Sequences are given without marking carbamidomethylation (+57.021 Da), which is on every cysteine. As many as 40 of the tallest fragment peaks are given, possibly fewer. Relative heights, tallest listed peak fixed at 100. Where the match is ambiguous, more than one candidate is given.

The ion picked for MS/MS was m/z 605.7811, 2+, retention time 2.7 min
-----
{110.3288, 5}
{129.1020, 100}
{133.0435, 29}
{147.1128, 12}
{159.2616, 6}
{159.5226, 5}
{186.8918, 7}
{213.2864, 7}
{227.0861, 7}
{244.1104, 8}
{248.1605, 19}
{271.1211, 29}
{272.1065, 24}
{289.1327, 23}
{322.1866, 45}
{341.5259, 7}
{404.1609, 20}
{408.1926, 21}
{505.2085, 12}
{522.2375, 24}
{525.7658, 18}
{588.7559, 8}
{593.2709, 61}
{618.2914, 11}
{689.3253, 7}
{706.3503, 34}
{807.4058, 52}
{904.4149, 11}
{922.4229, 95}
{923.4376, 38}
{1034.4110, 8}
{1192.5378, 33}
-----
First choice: CKDTLANCTK
Conf.: near certain, 99%
Modified residues: only the fixed ones
Molecular formula: C47H83N15O18S2
Precursor mass error: -0.5 ppm
Share of listed intensity explained: 77%
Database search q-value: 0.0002
Measured neutral mass: 1209.548 Da
Residues whose order the peaks leave open: none
Matched peaks:
147.1128	y1
248.1605	y2
408.1926	y3
522.2375	y4
593.2709	y5
706.3503	y6
807.4058	y7
922.4229	y8
525.7658	y9++
289.1327	b2
404.1609	b3
505.2085	b4
618.2914	b5
689.3253	b6
129.1020	y1-H2O
904.4149	y8-H2O
271.1211	b2-H2O
272.1065	b2-NH3
133.0435	a1

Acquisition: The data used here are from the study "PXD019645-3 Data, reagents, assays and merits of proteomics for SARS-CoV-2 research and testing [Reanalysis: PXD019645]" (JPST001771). Recorded for this sample: material: cells. Enzyme used for proteolysis: trypsin. Instrument of acquisition: Orbitrap Fusion Lumos.